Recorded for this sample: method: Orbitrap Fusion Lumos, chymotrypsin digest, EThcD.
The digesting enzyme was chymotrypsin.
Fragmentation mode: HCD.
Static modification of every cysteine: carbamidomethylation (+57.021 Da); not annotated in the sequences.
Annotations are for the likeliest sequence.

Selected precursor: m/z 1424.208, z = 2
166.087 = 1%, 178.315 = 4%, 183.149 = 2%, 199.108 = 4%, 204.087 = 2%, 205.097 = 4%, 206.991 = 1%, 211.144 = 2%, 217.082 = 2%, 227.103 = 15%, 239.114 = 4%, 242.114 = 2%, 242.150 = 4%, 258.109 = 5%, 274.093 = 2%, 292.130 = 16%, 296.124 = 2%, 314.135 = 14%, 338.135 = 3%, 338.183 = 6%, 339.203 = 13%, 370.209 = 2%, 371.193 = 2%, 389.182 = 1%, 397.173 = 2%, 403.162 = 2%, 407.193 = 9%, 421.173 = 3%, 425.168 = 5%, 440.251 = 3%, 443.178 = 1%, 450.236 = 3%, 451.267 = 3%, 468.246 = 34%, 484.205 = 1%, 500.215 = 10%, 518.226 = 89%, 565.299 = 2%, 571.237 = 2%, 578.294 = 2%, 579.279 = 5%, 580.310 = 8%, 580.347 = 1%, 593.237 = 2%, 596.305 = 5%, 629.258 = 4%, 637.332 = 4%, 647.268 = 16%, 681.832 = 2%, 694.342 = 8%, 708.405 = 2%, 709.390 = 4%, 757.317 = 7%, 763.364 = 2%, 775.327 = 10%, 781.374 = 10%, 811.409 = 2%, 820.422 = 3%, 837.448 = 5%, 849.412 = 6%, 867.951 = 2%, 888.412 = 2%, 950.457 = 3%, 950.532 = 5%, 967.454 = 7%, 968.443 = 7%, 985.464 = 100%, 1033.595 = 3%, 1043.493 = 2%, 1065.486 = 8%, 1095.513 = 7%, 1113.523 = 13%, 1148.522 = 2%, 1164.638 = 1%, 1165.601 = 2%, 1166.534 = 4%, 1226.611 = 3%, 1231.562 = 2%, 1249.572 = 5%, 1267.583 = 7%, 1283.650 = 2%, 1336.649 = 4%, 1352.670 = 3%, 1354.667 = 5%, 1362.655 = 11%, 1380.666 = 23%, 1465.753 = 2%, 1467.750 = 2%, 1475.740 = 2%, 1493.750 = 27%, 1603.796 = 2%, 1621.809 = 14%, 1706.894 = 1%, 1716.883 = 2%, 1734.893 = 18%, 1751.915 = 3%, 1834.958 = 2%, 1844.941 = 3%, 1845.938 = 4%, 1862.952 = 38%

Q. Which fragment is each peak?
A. 183.15 int. PL-CO, 199.11 int. EP-CO, 205.10 y1, 211.14 int. PL, 217.08 int. DT, 227.10 int. EP, 239.11 b2, 242.15 int. IQ, 258.11 int. QE, 292.13 y2, 296.12 int. PDT-H2O, 314.14 int. PDT, 338.18 b3, 339.20 int. LQP, 370.21 int. QLQ, 371.19 int. LQE, 403.16 y3-H2O, 421.17 y3, 443.18 int. EPES, 451.27 b4, 468.25 int. PLQE, 484.21 int. QEPE, 500.22 y4-H2O, 518.23 y4, 565.30 int. PLQEP, 580.31 b5, 629.26 y5-H2O, 637.33 b6, 647.27 y5, 681.83 b13-H2O^2, 694.34 int. PLQEPE, 757.32 y6-H2O, 775.33 y6, 811.41 b15^2, 849.41 b8, 867.95 b16^2, 888.41 y7, 950.46 b9, 967.45 y8-H2O, 968.44 y8-NH3, 985.46 y8, 1065.49 b10, 1095.51 y9-H2O, 1113.52 y9, 1148.52 b11-H2O, 1165.60 b21^2, 1166.53 b11, 1226.61 y10, 1249.57 b12-H2O, 1267.58 b12, 1336.65 y11-H2O, 1352.67 a13, 1354.67 y11, 1362.66 b13-H2O, 1380.67 b13, 1465.75 a14, 1467.75 y12, 1475.74 b14-H2O, 1493.75 b14, 1603.80 b15-H2O, 1621.81 b15, 1706.89 a16, 1716.88 b16-H2O, 1734.89 b16, 1834.96 a17, 1844.94 b17-H2O, 1845.94 b17-NH3, 1862.95 b17

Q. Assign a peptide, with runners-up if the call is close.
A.
1. THVLEGPDTN[+0.9840]TTIIQLQPLQEPESW (99%)

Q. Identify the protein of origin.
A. Endothelial protein C receptor (PROCR, Q9UNN8), residues 55 to 79.